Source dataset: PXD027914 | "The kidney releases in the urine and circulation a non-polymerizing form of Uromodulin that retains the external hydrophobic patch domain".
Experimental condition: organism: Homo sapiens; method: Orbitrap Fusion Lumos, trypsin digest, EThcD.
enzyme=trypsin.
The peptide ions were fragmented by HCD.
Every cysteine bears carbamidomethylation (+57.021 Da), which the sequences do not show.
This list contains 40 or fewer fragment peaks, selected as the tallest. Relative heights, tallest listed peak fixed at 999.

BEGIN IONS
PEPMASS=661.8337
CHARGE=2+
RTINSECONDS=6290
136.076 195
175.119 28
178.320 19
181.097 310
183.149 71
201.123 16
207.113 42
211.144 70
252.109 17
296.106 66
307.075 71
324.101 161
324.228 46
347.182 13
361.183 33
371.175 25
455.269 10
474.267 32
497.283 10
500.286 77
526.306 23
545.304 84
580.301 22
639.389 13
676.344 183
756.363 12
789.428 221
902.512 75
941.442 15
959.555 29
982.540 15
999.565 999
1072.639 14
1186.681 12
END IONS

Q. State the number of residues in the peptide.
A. 11 residues in total.

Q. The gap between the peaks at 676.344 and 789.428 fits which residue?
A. Taking the difference yields 113.084, in agreement with leucine or isoleucine (L/I), residue mass 113.084.

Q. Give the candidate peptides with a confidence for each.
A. YCPLLMAIGER, 99%

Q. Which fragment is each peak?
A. 136.08 Y immonium | 175.12 y1+ | 183.15 internal-PL-CO | 211.14 internal-PL | 296.11 a2+ | 324.10 b2+ | 324.23 internal-PLL | 361.18 y3+ | 371.18 internal-CPL | 455.27 internal-PLLM | 474.27 y4+ | 500.29 y9++ | 526.31 internal-PLLMA | 545.30 y5+ | 580.30 y10++ | 639.39 internal-PLLMAI | 676.34 y6+ | 789.43 y7+ | 902.51 y8+ | 982.54 y9-NH3+ | 999.57 y9+

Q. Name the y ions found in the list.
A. y1, y3, y4, y5, y6, y7, y8, y9 and y10.

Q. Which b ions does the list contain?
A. b2.

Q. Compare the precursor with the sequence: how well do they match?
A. Expected m/z 661.8334; deviation +0.4 ppm.